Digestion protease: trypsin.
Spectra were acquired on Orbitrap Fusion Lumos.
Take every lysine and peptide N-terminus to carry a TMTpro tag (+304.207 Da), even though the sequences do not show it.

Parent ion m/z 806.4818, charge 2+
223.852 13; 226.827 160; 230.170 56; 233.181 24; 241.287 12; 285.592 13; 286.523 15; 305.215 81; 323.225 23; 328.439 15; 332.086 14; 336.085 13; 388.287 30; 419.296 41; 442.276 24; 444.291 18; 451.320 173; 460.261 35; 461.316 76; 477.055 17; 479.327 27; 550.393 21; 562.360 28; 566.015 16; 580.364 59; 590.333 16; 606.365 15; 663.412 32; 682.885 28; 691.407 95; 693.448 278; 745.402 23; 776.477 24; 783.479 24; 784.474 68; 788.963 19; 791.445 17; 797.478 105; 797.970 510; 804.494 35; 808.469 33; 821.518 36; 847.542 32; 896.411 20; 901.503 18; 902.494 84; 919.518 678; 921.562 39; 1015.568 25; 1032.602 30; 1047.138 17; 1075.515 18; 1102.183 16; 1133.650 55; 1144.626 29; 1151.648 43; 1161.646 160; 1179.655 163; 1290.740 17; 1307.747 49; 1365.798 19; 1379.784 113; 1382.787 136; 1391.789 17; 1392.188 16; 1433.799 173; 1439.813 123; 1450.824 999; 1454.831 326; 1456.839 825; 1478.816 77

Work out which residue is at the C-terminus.
Lysine (K)

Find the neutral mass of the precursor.
It comes to 1610.949 Da, via (m/z − 1.00728) × 2.

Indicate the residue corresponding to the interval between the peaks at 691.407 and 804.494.
The match is leucine or isoleucine (L/I): gap 113.087, residue mass 113.084.

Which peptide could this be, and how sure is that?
{"RTELDIEK": 0.99}

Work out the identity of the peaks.
cleaved tag	305.215
y1	451.320
b5^2	460.261
b1	461.316
b2	562.360
y2	580.364
a3	663.412
b3	691.407
y3	693.448
y4-NH3	791.445
prec-H2O^2	797.478
prec-NH3^2	797.970
b4	804.494
y4	808.469
b5-H2O	901.503
b5-NH3	902.494
b5	919.518
y5	921.562
b6-NH3	1015.568
b6	1032.602
a7	1133.650
b7-NH3	1144.626
y7	1151.648
b7	1161.646

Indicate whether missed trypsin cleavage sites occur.
After R1; 1 in total.

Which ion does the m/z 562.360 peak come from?
At m/z 562.360: b2, corresponding to the first 2 residues (RT), charge 1+.

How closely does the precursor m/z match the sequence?
From the calculated m/z, 806.4817, an error of +0.1 ppm follows.

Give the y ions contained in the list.
y1, y2, y3, y4, y5 and y7.